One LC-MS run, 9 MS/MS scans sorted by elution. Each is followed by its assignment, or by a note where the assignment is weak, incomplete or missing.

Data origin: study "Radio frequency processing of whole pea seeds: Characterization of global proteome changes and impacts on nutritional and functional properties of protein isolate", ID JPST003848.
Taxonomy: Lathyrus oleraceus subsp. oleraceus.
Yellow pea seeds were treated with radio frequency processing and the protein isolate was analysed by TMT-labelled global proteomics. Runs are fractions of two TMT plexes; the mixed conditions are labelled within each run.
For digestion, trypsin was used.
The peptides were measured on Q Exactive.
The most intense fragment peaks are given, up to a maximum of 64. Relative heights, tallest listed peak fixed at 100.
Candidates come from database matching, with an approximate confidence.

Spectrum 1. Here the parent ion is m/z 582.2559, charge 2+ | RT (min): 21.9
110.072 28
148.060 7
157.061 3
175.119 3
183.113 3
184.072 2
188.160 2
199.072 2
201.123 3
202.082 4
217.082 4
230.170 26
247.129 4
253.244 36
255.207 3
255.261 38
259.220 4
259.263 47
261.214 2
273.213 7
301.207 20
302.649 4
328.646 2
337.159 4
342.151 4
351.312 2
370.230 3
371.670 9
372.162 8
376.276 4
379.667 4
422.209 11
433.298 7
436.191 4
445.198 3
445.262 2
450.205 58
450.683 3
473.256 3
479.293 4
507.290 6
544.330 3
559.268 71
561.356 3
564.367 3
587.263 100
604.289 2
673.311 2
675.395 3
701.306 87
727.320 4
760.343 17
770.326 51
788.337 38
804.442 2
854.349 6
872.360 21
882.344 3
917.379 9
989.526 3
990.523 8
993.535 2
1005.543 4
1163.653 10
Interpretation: [+229.1629]-AC[+45.9877]HNSEVE
Match probability: 80%
Assigned peaks: 110.07: imm H, 148.06: y1, 184.07: int NS-H2O, 199.07: int SE-H2O, 202.08: int NS, 217.08: int SE, 230.17: cleaved tag, 247.13: y2, 273.21: a1, 301.21: b1, 342.15: b4-H2O^2, 422.21: a2, 445.20: y4-H2O, 450.21: b2, 450.68: b6-NH3^2, 559.27: a3, 587.26: b3, 673.31: a4, 701.31: b4, 760.34: a5, 770.33: b5-H2O, 788.34: b5, 917.38: b6

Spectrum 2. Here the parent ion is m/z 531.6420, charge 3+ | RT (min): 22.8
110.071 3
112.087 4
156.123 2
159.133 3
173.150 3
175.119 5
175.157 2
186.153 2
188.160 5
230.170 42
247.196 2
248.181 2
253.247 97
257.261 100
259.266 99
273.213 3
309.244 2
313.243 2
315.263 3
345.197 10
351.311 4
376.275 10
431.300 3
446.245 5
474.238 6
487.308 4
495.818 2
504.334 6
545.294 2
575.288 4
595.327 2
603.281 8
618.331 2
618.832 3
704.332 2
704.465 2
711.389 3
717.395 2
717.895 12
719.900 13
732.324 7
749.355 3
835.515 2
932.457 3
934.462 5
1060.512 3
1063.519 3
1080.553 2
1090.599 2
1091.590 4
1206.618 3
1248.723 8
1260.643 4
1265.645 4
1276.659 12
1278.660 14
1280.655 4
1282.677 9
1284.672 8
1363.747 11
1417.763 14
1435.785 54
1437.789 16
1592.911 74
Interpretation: [TMT6plex]-DEEEK[TMT6plex]QK[TMT6plex]
Match probability: 90%
Share of listed intensity explained: 26%
Assigned peaks: 230.17: cleaved tag, 345.20: b1, 376.28: y1, 431.30: y3^2, 446.25: a2, 474.24: b2, 487.31: y2-NH3, 495.82: y4^2, 504.33: y2, 545.29: b5^2, 575.29: a3, 603.28: b3, 704.33: a4, 732.32: b4, 1248.72: y6, 1592.91: parent

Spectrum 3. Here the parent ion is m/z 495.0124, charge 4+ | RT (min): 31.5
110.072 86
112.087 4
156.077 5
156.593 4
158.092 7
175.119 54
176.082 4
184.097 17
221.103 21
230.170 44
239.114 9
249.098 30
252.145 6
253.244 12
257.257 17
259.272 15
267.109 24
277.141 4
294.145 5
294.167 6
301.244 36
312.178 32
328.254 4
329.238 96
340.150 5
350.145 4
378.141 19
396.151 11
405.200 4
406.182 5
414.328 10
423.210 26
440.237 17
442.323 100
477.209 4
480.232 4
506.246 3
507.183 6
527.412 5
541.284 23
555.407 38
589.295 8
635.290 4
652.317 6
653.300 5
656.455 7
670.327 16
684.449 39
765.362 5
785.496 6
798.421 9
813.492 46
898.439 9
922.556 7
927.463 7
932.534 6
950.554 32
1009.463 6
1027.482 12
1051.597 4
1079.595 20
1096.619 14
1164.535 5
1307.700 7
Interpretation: [TMT6plex]-VLLEEHEK[Succinyl]ETQHR
Match probability: 90%
Share of listed intensity explained: 83%
Assigned peaks: 110.07: imm H, 112.09: imm R-NH3, 156.59: y2^2, 158.09: y1-NH3, 175.12: y1, 230.17: cleaved tag, 239.11: int EH-CO, 249.10: int EH-H2O, 267.11: int EH, 294.17: y2-H2O, 301.24: a1, 312.18: y2, 329.24: b1, 378.14: int EEH-H2O, 396.15: int EEH, 414.33: a2, 423.21: y3-NH3, 440.24: y3, 442.32: b2, 527.41: a3, 541.28: y4, 555.41: b3, 652.32: y5-H2O, 653.30: y5-NH3, 656.46: a4, 670.33: y5, 684.45: b4, 785.50: a5, 813.49: b5, 898.44: y6, 922.56: a6, 932.53: b6-H2O, 950.55: b6, 1009.46: y7-H2O, 1027.48: y7, 1051.60: a7, 1079.60: b7, 1164.54: y8, 1307.70: b8

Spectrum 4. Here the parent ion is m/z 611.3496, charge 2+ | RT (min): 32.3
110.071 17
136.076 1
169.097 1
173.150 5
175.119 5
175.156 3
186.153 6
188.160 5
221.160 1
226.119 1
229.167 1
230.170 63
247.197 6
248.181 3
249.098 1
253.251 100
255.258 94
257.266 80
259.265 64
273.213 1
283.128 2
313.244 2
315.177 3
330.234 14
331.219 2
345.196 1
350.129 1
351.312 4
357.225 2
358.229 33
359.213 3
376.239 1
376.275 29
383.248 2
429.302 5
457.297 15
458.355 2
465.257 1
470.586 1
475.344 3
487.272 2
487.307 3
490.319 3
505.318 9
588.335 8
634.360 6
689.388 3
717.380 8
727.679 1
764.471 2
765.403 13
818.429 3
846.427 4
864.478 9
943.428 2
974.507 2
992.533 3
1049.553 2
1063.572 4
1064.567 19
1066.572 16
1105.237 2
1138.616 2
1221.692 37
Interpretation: [TMT6plex]-AGVYN[Ammonia-loss]EK[TMT6plex]
Match probability: 40%
Assigned peaks: 136.08: imm Y, 230.17: cleaved tag, 273.21: a1, 330.23: a2, 358.23: b2, 376.28: y1, 429.30: a3, 457.30: b3, 487.31: y2-H2O, 505.32: y2, 689.39: a5, 717.38: b5, 765.40: y4, 818.43: a6, 846.43: b6, 864.48: y5, 1221.69: parent

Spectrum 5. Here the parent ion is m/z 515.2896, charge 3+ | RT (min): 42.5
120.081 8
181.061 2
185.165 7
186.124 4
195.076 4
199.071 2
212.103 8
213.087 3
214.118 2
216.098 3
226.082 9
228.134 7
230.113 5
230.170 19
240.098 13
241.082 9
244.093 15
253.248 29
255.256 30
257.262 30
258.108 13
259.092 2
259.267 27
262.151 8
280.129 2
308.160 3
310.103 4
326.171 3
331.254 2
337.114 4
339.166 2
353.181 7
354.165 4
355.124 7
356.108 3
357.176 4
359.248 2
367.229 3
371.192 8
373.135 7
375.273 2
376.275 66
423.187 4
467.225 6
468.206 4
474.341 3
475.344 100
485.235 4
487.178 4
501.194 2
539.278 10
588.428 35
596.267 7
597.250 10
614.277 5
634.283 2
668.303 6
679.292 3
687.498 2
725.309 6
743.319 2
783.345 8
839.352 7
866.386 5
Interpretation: QEINEENVIVK[TMT6plex]
Match probability: 99%
Share of listed intensity explained: 64%
Assigned peaks: 186.12: int NV-CO, 214.12: int NV, 216.10: int NE-CO, 226.08: int NE-H2O, 228.13: int IN, 230.11: a2, 230.17: cleaved tag, 240.10: b2-H2O, 241.08: b2-NH3, 244.09: int NE, 258.11: b2, 259.09: int EE, 339.17: int EIN-H2O, 353.18: b3-H2O, 354.17: b3-NH3, 355.12: int NEE-H2O, 357.18: int EIN, 359.25: y1-NH3, 371.19: b3, 373.14: int NEE, 376.28: y1, 467.23: b4-H2O, 468.21: b4-NH3, 475.34: y2, 485.24: b4, 487.18: int NEEN, 588.43: y3, 596.27: b5-H2O, 597.25: b5-NH3, 614.28: b5, 687.50: y4, 725.31: b6-H2O, 743.32: b6, 839.35: b7-H2O

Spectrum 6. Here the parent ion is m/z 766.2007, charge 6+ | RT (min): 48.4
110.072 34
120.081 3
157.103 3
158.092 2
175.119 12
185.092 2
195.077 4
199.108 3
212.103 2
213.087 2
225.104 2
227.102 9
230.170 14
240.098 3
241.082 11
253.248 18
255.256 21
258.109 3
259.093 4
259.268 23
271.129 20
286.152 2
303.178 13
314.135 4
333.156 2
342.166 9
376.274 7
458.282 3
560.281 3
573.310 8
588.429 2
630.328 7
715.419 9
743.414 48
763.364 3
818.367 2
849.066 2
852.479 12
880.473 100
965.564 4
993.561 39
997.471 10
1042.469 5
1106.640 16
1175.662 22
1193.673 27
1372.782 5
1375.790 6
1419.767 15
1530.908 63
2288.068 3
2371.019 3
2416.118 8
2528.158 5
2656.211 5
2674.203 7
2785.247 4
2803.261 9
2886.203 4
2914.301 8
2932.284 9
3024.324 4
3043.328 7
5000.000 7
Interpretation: [TMT6plex]-VEDGLHIISPELQEEEEQSHSQ[Deamidated]RK[TMT6plex]EEEEEEQEQR
Match probability: 45%
Alternatives: [TMT6plex]-VEDGLHIISPELQEEEEQSHSQR[Deamidated]K[TMT6plex]EEEEEEQEQR - 20%; [TMT6plex]-VEDGLHIISPELQEEEEQ[Deamidated]SHSQRK[TMT6plex]EEEEEEQEQR - 10%
Localization is not certain.
Assigned peaks for the first candidate: 110.07: imm H, 158.09: y1-NH3, 175.12: y1, 185.09: int SP, 199.11: int PE-CO, 227.10: int PE, 230.17: cleaved tag, 240.10: int QE-H2O, 241.08: int EE-H2O, 258.11: int QE, 259.09: int EE, 286.15: y2-NH3, 303.18: y2, 314.14: int SPE, 458.28: b2, 560.28: y4, 573.31: b3, 630.33: b4, 715.42: a5, 743.41: b5, 763.36: y16^3, 818.37: y6, 849.07: y18^3, 852.48: a6, 880.47: b6, 965.56: a7, 993.56: b7, 1106.64: b8, 1175.66: b9-H2O, 1193.67: b9, 1419.77: b11, 2288.07: y16, 2416.12: y17, 2528.16: y18-NH3, 2656.21: y19-H2O, 2674.20: y19, 2785.25: y20-H2O, 2803.26: y20, 2914.30: y21-H2O, 2932.28: y21, 3043.33: y22-NH3

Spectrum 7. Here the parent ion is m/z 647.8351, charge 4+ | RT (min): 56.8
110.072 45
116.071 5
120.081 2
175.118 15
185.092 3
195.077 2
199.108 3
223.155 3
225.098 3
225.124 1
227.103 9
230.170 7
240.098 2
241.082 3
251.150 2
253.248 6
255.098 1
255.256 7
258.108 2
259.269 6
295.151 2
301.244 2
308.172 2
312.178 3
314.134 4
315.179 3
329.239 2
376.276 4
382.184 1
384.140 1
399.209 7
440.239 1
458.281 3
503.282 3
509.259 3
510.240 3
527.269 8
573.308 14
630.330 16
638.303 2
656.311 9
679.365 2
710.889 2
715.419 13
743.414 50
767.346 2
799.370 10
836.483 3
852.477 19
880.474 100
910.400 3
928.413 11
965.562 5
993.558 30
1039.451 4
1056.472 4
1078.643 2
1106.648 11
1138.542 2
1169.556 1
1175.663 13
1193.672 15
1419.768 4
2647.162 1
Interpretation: [TMT6plex]-VEDGLHIISPELQEE[Methyl]EQSHR
Match probability: 75%
Alternatives: [TMT6plex]-VEDGLHIISPELQE[Methyl]EEQSHR - 15%
Localization is not certain.
Assigned peaks for the first candidate: 110.07: imm H, 175.12: y1, 185.09: int SP, 199.11: int PE-CO, 223.16: int LH-CO, 225.10: int SH, 227.10: int PE, 230.17: cleaved tag, 240.10: int QE-H2O, 251.15: int LH, 258.11: int QE, 295.15: y2-NH3, 301.24: a1, 308.17: int GLH, 312.18: y2, 314.13: int SPE, 329.24: b1, 382.18: y3-NH3, 399.21: y3, 458.28: b2, 509.26: y4-H2O, 510.24: y4-NH3, 527.27: y4, 573.31: b3, 630.33: b4, 638.30: y5-H2O, 656.31: y5, 715.42: a5, 743.41: b5, 799.37: y6, 852.48: a6, 880.47: b6, 910.40: y7-H2O, 928.41: y7, 965.56: a7, 993.56: b7, 1039.45: y8-NH3, 1056.47: y8, 1078.64: a8, 1106.65: b8, 1169.56: y9, 1175.66: b9-H2O, 1193.67: b9, 1419.77: b11

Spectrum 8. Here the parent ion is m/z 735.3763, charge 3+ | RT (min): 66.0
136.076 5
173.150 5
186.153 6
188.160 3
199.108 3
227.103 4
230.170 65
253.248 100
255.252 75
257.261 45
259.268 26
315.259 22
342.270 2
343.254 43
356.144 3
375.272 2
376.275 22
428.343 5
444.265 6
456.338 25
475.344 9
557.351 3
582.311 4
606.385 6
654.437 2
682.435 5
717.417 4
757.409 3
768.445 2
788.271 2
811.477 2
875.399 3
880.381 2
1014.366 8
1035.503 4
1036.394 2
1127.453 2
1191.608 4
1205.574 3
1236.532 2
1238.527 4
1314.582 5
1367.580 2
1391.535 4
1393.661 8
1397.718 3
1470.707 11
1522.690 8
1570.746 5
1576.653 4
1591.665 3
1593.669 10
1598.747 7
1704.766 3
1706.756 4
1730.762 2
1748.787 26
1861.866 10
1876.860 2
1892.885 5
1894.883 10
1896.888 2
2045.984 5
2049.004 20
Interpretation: [TMT6plex]-LLPEEGTAEYDEMVK[TMT6plex] + a sodium ion in place of a proton (+21.982 Da) (site open)
Match probability: 90%
Assigned peaks: 136.08: imm Y, 230.17: cleaved tag, 315.26: a1, 343.25: b1, 356.14: int PEE, 376.28: y1, 428.34: a2, 456.34: b2, 475.34: y2, 606.39: y3, 654.44: a4, 682.44: b4, 717.42: y4-H2O, 811.48: b5, 1191.61: b9, 1522.69: y11, 1570.75: a12, 1598.75: b12, 1730.76: y13-H2O, 1748.79: y13, 1861.87: y14

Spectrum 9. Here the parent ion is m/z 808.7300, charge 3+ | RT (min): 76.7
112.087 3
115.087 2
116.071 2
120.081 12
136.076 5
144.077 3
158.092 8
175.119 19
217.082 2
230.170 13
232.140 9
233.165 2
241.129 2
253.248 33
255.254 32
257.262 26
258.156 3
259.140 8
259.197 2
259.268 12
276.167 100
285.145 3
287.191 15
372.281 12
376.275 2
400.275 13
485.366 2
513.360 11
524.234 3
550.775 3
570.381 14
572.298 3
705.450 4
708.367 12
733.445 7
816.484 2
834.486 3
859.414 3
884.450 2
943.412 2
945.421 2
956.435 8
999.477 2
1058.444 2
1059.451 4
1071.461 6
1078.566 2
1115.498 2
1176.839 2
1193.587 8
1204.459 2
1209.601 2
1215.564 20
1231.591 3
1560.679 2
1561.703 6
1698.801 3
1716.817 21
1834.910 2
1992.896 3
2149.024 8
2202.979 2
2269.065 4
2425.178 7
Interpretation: [TMT6plex]-GILGYTEDDVVSTDFIGDTR with a sodium ion in place of a proton (+21.982 Da); the site is not settled
Match probability: 90%
Assigned peaks: 112.09: imm R-NH3, 120.08: imm F, 136.08: imm Y, 158.09: y1-NH3, 175.12: y1, 217.08: int TD, 230.17: cleaved tag, 258.16: y2-H2O, 259.14: y2-NH3, 259.20: a1, 276.17: y2, 287.19: b1, 372.28: a2, 400.28: b2, 485.37: a3, 513.36: b3, 570.38: b4, 705.45: a5, 708.37: y6, 733.45: b5, 816.48: b6-H2O, 834.49: b6, 1209.60: y11, 1215.56: b9, 1698.80: b14-H2O, 1716.82: b14, 2149.02: b18